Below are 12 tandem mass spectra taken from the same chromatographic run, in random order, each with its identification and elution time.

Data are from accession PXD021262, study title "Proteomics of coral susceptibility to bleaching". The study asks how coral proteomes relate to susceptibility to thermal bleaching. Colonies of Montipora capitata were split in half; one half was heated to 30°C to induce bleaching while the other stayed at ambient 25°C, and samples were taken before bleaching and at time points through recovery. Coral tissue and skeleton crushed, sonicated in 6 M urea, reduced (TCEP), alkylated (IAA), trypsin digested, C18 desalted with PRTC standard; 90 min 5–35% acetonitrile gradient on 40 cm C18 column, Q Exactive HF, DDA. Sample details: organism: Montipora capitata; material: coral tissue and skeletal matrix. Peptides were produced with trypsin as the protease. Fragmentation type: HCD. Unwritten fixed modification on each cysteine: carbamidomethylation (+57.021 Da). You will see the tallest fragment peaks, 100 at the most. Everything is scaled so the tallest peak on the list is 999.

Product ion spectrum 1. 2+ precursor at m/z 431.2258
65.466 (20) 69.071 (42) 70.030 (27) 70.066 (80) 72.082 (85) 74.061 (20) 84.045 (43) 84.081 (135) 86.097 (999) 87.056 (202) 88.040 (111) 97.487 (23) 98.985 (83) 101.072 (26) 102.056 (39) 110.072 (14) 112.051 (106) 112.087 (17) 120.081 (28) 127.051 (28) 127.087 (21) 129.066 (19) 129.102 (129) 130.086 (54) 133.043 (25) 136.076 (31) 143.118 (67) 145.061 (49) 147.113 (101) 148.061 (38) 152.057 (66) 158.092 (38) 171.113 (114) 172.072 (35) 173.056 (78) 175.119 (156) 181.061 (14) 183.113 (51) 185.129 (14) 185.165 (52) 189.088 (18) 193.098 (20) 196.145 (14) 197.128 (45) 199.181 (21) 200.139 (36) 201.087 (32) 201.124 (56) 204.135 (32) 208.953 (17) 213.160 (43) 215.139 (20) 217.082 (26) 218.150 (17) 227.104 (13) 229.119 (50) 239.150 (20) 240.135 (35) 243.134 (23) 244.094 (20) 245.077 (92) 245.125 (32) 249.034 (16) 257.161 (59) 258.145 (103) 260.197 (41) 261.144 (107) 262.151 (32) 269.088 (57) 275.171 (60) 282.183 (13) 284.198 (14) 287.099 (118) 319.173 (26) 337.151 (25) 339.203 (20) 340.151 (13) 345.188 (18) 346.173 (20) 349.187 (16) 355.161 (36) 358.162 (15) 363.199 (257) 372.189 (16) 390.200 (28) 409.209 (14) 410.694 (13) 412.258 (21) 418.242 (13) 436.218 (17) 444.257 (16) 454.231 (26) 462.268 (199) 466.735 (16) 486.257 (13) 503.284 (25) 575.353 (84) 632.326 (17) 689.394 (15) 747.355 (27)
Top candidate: DGNLVTSR
Chance of being right: 0.99
Competing matches: none in contention
Annotation: imm(L/I) 86.10, y3 363.20, imm(N) 87.06, y4 462.27, y1 175.12, b3 287.10, a1 88.04, imm(V) 72.08, y5 575.35, b2 173.06, b3-H2O 269.09, int(VT) 201.12, int(LV-CO) 185.17, int(VT-H2O) 183.11, a2 145.06, int(LV) 213.16, y1-NH3 158.09, int(GN) 172.07, y2 262.15, y2-NH3 245.13, y3-NH3 346.17, imm(T) 74.06, int(TS) 189.09, y3-H2O 345.19, imm(R-NH3) 112.09, y4-H2O 444.26, y6 689.39
Retention time: 36.5 min

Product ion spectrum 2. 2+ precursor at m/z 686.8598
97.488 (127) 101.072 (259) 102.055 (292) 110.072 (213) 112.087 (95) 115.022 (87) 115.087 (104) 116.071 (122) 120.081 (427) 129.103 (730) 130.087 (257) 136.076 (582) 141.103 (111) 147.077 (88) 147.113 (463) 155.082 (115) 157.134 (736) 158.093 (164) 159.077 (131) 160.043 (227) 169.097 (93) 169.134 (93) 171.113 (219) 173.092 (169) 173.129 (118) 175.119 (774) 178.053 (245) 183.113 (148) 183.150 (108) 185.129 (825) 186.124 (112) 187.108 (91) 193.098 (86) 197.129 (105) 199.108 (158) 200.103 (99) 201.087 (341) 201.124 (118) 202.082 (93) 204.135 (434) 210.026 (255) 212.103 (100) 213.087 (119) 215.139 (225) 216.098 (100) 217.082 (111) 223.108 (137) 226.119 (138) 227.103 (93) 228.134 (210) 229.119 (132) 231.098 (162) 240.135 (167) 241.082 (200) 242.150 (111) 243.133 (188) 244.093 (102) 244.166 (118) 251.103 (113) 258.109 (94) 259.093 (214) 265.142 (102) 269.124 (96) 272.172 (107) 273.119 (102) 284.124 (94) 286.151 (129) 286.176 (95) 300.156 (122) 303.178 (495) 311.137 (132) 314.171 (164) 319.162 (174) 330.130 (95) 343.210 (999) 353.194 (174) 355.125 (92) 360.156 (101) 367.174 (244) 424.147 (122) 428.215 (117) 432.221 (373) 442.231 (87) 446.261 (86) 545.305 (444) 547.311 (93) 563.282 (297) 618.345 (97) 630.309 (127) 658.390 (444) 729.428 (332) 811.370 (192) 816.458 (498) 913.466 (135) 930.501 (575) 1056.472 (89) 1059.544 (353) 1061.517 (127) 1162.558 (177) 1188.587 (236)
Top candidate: LAEENSALIEQR
Chance of being right: 0.99
Competing matches: none in contention
Annotation: b2 185.13, y1 175.12, a2 157.13, y8 930.50, y7 816.46, y2 303.18, y5 658.39, y4 545.31, y3 432.22, y9 1059.54, y6 729.43, imm(E) 102.06, imm(Q) 101.07, y10 1188.59, y1-NH3 158.09, b3 314.17, y2-NH3 286.15, y11(2+) 630.31, int(NSA) 273.12, int(AEE) 330.13, imm(R-NH3) 112.09, a3 286.18
Retention time: 53.3 min

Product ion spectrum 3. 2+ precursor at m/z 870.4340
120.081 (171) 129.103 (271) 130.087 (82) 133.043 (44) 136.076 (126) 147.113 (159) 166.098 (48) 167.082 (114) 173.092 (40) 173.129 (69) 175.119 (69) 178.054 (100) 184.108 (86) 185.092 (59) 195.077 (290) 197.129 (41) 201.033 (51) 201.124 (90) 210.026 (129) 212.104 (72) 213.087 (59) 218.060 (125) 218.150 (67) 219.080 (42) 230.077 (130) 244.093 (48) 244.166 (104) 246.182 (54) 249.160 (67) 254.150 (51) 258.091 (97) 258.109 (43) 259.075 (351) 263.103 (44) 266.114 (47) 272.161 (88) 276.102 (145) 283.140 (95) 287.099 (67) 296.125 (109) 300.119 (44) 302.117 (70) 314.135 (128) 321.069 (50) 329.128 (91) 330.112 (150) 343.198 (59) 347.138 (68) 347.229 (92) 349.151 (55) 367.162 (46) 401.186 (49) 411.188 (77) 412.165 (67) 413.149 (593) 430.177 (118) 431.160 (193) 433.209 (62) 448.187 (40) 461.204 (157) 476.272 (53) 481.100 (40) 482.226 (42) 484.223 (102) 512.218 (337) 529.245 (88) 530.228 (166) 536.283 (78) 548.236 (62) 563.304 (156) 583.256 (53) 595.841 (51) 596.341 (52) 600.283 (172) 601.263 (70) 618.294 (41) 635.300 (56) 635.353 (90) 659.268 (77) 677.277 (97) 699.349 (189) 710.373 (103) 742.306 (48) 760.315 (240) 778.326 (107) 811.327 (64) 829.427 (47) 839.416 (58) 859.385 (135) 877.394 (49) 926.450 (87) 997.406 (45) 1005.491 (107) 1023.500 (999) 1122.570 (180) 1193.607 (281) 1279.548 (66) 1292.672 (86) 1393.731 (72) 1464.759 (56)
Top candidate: QM(+15.99)ATVAVPSEFSETVK
Chance of being right: 0.99
Competing matches: none in contention
Annotation: y9 1023.50, b2-NH3 259.08, y11 1193.61, y1-H2O 129.10, b4-NH3 431.16, b7-H2O 699.35, y10 1122.57, b6-H2O 600.28, imm(F) 120.08, b5-NH3 530.23, y1 147.11, int(PSEF) 461.20, y5 563.30, b3-NH3 330.11, b2 276.10, int(PSE) 314.14, b4-H2O 430.18, int(PS-H2O) 167.08, int(PSE-H2O) 296.13, y9-H2O 1005.49, y6 710.37, b2-H2O 258.09, int(PSEFSE) 677.28, b3-CH4SO 283.14, y3 347.23, b3-H2O 329.13, int(TV) 201.12, int(ATV) 272.16, b5-H2O 529.25, y8 926.45, y12 1292.67, y1-NH3 130.09, b2-CH4SO 212.10, y13 1393.73, b6-NH3 601.26, int(TV-CO) 173.13, b3 347.14, int(PSEFS) 548.24, int(PS) 185.09, int(ATVA) 343.20, y7 839.42, y14 1464.76, y2 246.18, y4 476.27, int(ATV-H2O) 254.15, int(M(+15.99)A) 219.08, int(VP) 197.13, b6 618.29, int(AT) 173.09, b4 448.19
Retention time: 68.9 min

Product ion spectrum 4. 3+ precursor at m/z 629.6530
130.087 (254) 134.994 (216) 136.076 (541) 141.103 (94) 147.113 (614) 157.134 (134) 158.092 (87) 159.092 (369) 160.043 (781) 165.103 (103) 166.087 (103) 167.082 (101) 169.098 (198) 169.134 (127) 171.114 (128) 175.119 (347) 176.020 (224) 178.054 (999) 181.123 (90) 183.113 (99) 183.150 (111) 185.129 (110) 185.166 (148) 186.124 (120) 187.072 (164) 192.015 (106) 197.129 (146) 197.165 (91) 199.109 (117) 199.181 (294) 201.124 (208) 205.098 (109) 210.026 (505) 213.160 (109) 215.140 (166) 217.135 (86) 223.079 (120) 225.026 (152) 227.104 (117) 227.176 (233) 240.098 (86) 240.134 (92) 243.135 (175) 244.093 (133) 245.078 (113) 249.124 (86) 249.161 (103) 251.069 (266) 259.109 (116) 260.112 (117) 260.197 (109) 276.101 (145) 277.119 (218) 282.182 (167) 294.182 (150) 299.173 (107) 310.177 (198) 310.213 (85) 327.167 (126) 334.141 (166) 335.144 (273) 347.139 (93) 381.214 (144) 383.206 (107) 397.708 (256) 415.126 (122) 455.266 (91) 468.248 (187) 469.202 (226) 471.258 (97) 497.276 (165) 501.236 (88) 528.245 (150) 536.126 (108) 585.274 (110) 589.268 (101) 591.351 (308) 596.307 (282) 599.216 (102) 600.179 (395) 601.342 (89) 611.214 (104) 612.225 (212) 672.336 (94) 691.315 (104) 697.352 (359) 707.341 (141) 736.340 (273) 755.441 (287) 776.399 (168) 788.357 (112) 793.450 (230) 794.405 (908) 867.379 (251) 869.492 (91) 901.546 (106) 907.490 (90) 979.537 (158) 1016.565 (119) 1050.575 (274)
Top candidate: LAM(+15.99)QEFMLLPTGASSFK
Chance of being right: 0.98
Competing matches: none in contention
Annotation: y8 794.41, y1 147.11, y7 697.35, y6 596.31, b6 736.34, y8(2+) 397.71, y1-NH3 130.09, b7 867.38, y4 468.25, y8-H2O 776.40, y2 294.18, y3 381.21, a2 157.13, int(PTGA) 327.17, b2 185.13, b5 589.27, b6-CH4SO 672.34, int(AM(+15.99)Q) 347.14, y9 907.49
Retention time: 94.3 min

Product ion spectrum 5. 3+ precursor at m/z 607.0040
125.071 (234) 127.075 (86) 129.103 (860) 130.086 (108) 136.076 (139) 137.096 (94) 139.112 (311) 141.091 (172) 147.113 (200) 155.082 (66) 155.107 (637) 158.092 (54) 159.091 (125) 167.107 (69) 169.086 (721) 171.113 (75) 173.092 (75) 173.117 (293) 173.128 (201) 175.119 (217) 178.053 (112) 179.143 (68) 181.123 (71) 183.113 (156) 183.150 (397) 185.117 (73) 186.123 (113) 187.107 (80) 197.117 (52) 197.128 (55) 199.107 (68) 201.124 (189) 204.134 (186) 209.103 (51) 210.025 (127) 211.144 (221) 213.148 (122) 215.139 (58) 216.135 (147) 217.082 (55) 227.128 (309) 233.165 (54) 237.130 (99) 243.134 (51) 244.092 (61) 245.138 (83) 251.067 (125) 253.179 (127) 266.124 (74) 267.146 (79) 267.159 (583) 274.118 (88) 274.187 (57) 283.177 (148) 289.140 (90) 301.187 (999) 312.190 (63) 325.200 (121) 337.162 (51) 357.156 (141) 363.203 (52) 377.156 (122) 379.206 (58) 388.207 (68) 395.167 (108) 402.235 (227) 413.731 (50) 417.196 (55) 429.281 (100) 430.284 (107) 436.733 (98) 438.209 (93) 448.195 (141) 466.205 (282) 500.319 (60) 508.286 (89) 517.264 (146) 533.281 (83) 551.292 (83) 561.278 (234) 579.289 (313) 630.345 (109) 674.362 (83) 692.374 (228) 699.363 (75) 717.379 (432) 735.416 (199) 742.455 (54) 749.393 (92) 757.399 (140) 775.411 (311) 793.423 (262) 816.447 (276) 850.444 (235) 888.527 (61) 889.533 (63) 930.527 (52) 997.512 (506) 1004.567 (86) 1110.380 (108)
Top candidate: EAGHAILTPLVSLDTPGK
Chance of being right: 0.99
Competing matches: none in contention
Annotation: y3 301.19, y1-H2O 129.10, y7 717.38, b6 579.29, b8-H2O 775.41, b5 466.21, y8 816.45, b8 793.42, b6-H2O 561.28, b7 692.37, y4 402.24, y1 147.11, y2 204.13, y3-H2O 283.18, y5 517.26, b5-H2O 448.20, b4-H2O 377.16, y2-H2O 186.12, y6 630.35, y1-NH3 130.09, b4 395.17, b9-H2O(2+) 436.73, a5 438.21, a6 551.29, b7-H2O 674.36, y2-NH3 187.11, a2 173.09, y7-H2O 699.36, int(AGH) 266.12, b8-H2O(2+) 388.21, int(LTP) 312.19, int(SLDT) 417.20, int(AGHA) 337.16
Retention time: 113.5 min

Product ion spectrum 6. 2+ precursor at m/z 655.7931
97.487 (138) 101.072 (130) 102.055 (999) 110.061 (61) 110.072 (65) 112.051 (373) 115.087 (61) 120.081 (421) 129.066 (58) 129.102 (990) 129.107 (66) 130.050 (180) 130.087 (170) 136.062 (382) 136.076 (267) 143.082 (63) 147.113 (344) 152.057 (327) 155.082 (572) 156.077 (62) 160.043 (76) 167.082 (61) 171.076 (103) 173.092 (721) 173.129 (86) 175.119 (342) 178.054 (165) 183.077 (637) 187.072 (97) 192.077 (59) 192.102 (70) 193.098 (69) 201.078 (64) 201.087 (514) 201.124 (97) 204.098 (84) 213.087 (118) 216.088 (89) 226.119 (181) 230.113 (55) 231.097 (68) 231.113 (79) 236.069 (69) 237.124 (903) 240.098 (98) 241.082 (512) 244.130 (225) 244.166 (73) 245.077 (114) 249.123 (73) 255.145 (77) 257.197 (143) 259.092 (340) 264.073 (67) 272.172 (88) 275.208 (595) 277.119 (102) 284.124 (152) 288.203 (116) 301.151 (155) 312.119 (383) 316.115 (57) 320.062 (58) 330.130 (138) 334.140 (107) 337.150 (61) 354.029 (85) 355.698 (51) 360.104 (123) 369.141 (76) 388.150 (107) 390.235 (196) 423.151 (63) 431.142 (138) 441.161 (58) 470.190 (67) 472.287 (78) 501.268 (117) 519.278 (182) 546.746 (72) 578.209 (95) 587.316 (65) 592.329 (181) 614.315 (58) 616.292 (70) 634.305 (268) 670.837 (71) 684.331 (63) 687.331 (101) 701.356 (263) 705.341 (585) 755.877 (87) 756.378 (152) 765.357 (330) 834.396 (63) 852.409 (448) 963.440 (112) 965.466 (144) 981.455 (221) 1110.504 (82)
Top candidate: EAEEFADEDKK
Chance of being right: 0.99
Competing matches: none in contention
Annotation: a1 102.06, y1-H2O 129.10, a2 173.09, b2-H2O 183.08, y2 275.21, y6 705.34, b2 201.09, y7 852.41, imm(F) 120.08, b3-H2O 312.12, y1 147.11, y5 634.31, y8 981.46, y3 390.24, y4 519.28, y1-NH3 130.09, y2-H2O 257.20, int(ADED) 431.14, b3 330.13, int(DED) 360.10, y4-H2O 501.27, y8-H2O 963.44, int(FAD) 334.14, y6-H2O 687.33, y9 1110.50, y9-H2O(2+) 546.75, y5-H2O 616.29, y7-H2O 834.40, b4-H2O 441.16, int(ADE) 316.12
Retention time: 38.1 min

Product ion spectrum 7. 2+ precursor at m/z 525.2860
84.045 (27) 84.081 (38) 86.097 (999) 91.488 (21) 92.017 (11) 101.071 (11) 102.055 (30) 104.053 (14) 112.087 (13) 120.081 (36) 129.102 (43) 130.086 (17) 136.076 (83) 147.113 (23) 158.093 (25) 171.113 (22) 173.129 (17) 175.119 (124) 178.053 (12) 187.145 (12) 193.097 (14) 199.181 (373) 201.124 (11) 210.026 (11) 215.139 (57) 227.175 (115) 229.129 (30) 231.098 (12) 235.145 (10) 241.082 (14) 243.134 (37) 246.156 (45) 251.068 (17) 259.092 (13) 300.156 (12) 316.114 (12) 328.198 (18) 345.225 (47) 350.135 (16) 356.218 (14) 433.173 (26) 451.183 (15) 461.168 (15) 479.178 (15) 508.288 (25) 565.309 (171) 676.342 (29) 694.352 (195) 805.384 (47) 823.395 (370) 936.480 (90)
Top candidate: ILEEGYVAR
Chance of being right: 0.99
Competing matches: none in contention
Annotation: imm(L/I) 86.10, a2 199.18, y7 823.40, y6 694.35, y5 565.31, y1 175.12, b2 227.18, y8 936.48, imm(Y) 136.08, int(LE-CO) 215.14, y3 345.23, y7-H2O 805.38, y2 246.16, int(LE) 243.13, y2-NH3 229.13, imm(E) 102.06, y6-H2O 676.34, imm(E-H2O) 84.05, y1-NH3 158.09, y4 508.29, int(VA) 171.11, y3-NH3 328.20, int(EGY) 350.14, int(EEGY) 479.18, b3 356.22, int(EE-H2O) 241.08, imm(R-NH3) 112.09, int(EE) 259.09, int(EEG) 316.11, int(EE-CO) 231.10
Retention time: 52.9 min

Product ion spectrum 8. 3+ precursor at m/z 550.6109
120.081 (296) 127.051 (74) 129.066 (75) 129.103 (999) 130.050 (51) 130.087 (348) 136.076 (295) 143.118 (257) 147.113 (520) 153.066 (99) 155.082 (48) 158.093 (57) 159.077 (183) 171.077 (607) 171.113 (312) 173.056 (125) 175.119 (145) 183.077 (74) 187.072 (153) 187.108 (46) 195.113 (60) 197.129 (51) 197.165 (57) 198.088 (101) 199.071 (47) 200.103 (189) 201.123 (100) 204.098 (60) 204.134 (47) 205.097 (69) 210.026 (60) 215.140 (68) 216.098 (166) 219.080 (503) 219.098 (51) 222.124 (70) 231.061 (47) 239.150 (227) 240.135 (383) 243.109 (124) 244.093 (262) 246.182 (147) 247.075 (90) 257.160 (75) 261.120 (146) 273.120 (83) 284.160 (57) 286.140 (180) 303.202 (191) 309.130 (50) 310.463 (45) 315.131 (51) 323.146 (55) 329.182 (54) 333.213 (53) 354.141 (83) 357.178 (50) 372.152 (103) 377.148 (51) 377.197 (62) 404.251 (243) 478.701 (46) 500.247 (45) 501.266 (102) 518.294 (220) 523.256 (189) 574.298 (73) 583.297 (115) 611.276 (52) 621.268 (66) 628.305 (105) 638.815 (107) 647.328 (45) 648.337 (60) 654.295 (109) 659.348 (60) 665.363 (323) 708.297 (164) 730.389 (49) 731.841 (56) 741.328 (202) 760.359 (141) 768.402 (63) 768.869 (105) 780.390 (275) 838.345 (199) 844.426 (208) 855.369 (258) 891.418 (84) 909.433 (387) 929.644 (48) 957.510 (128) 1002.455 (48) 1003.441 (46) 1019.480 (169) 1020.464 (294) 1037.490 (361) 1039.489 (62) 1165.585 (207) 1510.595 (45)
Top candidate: LGDAQKQEEFNSGVK
Chance of being right: 0.99
Competing matches: none in contention
Annotation: y1-H2O 129.10, y1 147.11, y8 909.43, y9 1037.49, y1-NH3 130.09, b2 171.11, imm(F) 120.08, y9-NH3 1020.46, y7 780.39, int(GDA) 244.09, a2 143.12, y10 1165.59, y3 303.20, b3 286.14, y9-H2O 1019.48, y2 246.18, y14-NH3(2+) 760.36, y10(2+) 583.30, y11-NH3(2+) 638.82, y14(2+) 768.87, int(GDAQ) 372.15, y8-H2O 891.42, y10-H2O(2+) 574.30, y13-NH3(2+) 731.84, a4 329.18, int(DAQ) 315.13, b4 357.18, y4-NH3(2+) 187.11, b9(2+) 500.25, y11(2+) 647.33
Retention time: 48.7 min

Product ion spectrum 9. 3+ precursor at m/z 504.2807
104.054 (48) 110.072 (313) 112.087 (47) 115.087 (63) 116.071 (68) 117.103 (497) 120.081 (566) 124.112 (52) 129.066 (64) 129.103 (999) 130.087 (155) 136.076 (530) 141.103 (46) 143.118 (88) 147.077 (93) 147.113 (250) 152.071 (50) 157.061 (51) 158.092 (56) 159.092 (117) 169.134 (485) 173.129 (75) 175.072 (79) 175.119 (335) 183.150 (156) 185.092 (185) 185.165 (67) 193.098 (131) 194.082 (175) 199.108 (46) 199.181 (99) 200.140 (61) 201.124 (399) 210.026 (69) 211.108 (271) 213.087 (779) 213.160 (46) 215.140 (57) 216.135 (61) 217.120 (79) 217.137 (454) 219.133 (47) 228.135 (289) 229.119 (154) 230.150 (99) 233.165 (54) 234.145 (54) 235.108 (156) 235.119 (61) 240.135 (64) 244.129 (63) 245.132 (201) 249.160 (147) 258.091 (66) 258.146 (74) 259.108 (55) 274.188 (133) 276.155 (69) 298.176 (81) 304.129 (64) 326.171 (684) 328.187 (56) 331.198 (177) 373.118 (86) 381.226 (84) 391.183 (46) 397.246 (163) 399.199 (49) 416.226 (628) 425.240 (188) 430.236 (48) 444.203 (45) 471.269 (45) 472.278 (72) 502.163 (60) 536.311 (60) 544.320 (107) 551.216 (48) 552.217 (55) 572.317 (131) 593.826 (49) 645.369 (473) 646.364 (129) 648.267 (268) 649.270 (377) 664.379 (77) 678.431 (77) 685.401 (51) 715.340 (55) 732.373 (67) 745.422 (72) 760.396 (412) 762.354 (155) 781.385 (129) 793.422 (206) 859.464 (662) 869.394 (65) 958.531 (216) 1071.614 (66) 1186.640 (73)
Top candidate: VQPDLVVDTKPSGR
Chance of being right: 0.99
Competing matches: none in contention
Annotation: int(PDL) 326.17, y8 859.46, y4 416.23, y6 645.37, y7 760.40, y1 175.12, b2 228.14, b2-NH3 211.11, y9 958.53, int(PDLV) 425.24, y5 544.32, y11 1186.64, y10 1071.61, a2 200.14, y10(2+) 536.31, int(DLV) 328.19, y1-NH3 158.09, y11(2+) 593.83, y4-NH3 399.20, y8(2+) 430.24, imm(R-NH3) 112.09
Retention time: 55.4 min

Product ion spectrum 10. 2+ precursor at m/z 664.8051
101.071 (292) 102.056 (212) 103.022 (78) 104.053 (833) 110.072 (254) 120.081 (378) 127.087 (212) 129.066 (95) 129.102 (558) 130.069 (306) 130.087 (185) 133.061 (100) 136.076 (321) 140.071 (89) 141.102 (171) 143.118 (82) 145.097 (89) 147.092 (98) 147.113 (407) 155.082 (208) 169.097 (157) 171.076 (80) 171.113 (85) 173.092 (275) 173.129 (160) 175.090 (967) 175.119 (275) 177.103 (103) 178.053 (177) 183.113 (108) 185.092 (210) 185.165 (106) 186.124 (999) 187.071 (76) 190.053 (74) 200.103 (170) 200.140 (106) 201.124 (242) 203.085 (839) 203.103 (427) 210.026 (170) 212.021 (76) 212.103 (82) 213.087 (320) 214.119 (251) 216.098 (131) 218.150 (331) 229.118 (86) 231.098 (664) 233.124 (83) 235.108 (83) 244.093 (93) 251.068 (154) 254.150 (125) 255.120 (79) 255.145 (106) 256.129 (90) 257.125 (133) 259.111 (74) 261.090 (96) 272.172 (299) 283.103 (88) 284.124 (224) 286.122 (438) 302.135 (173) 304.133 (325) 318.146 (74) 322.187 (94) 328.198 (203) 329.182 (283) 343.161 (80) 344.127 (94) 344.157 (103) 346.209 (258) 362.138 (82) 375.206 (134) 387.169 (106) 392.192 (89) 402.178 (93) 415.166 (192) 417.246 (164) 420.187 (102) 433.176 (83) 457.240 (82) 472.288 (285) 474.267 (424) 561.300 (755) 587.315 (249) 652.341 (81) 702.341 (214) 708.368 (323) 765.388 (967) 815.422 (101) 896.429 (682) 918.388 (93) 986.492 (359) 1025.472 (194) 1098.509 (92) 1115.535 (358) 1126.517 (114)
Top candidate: MATEMGFSGAQAK
Chance of being right: 0.99
Competing matches: none in contention
Annotation: y8 765.39, a2 175.09, b2 203.09, imm(M) 104.05, y6 561.30, y9 896.43, int(TE) 231.10, y1-H2O 129.10, b3-H2O 286.12, int(TE-CO) 203.10, y5 474.27, y1 147.11, imm(F) 120.08, y2 218.15, b3 304.13, y7 708.37, int(TE-H2O) 213.09, imm(Q) 101.07, y3-NH3 329.18, int(AT) 173.09, y3 346.21, y2-NH3 201.12, int(ATE-H2O) 284.12, imm(E) 102.06, int(AT-H2O) 155.08, y3-H2O 328.20, y10 1025.47, b4-H2O 415.17, y1-NH3 130.09, int(ATE) 302.14, int(AQ) 200.10, y4 417.25, int(GAQ) 257.13, int(SGA) 216.10, y11 1126.52, y2-H2O 200.14, int(SGAQ) 344.16, int(EM) 261.09, int(GA) 129.07, int(TEM-H2O) 344.13, int(AT-CO) 145.10, int(FS) 235.11, b4 433.18, int(TEM) 362.14, y5-NH3 457.24
Retention time: 55.0 min

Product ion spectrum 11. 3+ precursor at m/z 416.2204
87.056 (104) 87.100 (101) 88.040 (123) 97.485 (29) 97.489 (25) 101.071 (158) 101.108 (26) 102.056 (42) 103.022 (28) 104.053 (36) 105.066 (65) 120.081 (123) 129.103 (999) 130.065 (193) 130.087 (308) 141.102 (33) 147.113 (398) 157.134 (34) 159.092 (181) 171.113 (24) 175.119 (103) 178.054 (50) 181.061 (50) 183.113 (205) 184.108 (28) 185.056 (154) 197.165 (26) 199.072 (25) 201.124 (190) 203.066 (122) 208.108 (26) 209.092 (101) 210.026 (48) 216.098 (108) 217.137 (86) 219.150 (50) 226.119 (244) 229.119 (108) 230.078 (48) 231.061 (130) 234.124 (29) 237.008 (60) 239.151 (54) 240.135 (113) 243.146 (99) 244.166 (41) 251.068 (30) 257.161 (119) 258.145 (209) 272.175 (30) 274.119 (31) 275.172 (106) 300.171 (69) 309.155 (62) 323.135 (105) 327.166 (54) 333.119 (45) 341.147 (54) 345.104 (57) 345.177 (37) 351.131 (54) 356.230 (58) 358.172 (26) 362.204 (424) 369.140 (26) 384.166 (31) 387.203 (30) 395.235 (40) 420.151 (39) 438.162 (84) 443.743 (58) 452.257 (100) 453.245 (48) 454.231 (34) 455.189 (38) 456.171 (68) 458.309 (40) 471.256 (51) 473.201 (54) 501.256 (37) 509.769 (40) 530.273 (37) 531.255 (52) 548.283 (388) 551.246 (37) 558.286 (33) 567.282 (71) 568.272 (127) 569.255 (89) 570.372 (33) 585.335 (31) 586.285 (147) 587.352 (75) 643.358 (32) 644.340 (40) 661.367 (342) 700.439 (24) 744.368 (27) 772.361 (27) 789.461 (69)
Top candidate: LDDNKLWSQK
Chance of being right: 0.99
Competing matches: none in contention
Annotation: y1-H2O 129.10, y3 362.20, y1 147.11, y4 548.28, y5 661.37, y1-NH3 130.09, y2-NH3 258.15, a2 201.12, imm(W) 159.09, imm(Q) 101.07, b5 586.29, b5-H2O 568.27, imm(D) 88.04, y2-H2O 257.16, b2 229.12, y2 275.17, imm(N) 87.06, y7(2+) 452.26, b5-NH3 569.26, y9(2+) 567.28, y6 789.46, int(NKL) 356.23, y7-NH3(2+) 443.74, int(DDN) 345.10, int(DDNK) 473.20, y4-NH3 531.26, int(DNKL) 471.26, y8(2+) 509.77, y5-NH3 644.34, y6(2+) 395.24, y8-NH3(2+) 501.26, y4-H2O 530.27, y3-NH3 345.18, a5 558.29, y5-H2O 643.36, int(LWS) 387.20, int(DNK) 358.17, imm(K) 101.11
Retention time: 61.7 min

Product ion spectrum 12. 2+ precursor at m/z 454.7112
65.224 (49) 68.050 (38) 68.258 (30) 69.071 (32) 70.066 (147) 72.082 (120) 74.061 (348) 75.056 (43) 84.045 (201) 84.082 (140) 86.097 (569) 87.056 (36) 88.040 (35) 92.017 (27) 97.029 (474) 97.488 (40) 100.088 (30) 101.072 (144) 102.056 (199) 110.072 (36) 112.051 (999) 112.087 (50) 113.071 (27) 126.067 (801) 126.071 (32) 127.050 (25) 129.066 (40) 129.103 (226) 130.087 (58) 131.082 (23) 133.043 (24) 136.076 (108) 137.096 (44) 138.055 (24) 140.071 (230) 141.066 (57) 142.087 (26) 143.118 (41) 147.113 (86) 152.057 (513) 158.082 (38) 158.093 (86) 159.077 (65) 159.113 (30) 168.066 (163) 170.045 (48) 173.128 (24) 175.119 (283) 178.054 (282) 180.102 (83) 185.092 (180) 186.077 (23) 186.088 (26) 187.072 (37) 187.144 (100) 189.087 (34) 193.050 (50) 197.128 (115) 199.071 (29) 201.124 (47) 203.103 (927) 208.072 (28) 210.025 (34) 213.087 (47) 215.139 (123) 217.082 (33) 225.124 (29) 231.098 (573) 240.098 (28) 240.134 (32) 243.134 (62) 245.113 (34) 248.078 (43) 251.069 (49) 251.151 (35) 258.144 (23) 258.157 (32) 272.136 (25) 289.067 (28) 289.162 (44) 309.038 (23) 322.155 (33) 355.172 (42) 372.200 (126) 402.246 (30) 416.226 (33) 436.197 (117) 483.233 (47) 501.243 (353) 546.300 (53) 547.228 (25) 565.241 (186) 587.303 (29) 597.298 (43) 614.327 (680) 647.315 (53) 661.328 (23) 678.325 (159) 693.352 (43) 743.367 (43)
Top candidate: TEIENM(+15.99)R
Chance of being right: 0.98
Competing matches: none in contention
Annotation: a2 203.10, y5-CH4SO 614.33, b2 231.10, imm(L/I) 86.10, y4-CH4SO 501.24, a1 74.06, y1 175.12, imm(E-H2O) 84.05, imm(E) 102.06, y4 565.24, y5 678.33, y3-CH4SO 372.20, y3 436.20, y1-NH3 158.09, imm(R-NH3) 112.09, b2-H2O 213.09, y6-CH4SO 743.37, imm(N) 87.06, y2 322.16, y2-CH4SO 258.16, y4-H2O 547.23
Retention time: 27.3 min